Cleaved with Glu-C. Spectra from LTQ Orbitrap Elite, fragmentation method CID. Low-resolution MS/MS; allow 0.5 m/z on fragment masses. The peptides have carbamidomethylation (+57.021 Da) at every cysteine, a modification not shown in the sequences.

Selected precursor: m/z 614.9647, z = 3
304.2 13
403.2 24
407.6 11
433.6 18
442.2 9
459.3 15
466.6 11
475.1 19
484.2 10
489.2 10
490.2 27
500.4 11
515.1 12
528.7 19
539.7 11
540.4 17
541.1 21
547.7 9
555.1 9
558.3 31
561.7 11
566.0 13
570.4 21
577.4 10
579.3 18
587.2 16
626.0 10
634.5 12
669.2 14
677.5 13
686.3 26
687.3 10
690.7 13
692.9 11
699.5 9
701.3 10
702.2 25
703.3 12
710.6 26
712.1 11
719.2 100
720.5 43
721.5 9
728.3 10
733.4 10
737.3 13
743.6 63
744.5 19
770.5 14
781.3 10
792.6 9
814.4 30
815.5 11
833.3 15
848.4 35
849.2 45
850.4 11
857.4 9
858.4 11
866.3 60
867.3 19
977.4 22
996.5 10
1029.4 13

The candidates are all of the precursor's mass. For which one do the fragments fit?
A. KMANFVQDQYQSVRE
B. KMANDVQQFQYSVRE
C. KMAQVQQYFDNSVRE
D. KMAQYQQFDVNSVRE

C: KMAQVQQYFDNSVRE.

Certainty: 99%
Marked peaks:
- y2, 304.2
- y3, 403.2
- b7^2, 407.6
- y7^2, 433.6
- b4-NH3, 442.2
- b8^2, 489.2
- y4, 490.2
- y8^2, 515.1
- b5, 558.3
- y9^2, 579.3
- y5-NH3, 587.2
- b11^2, 677.5
- b6, 686.3
- b6 13C, 687.3
- y11^2, 692.9
- y6-NH3, 702.2
- y6-NH3 13C, 703.3
- y6, 719.2
- b13^2, 770.5
- b7, 814.4
- b7 13C, 815.5
- b14^2, 848.4
- y7, 866.3
- y7 13C, 867.3
- b8, 977.4
- y8, 1029.4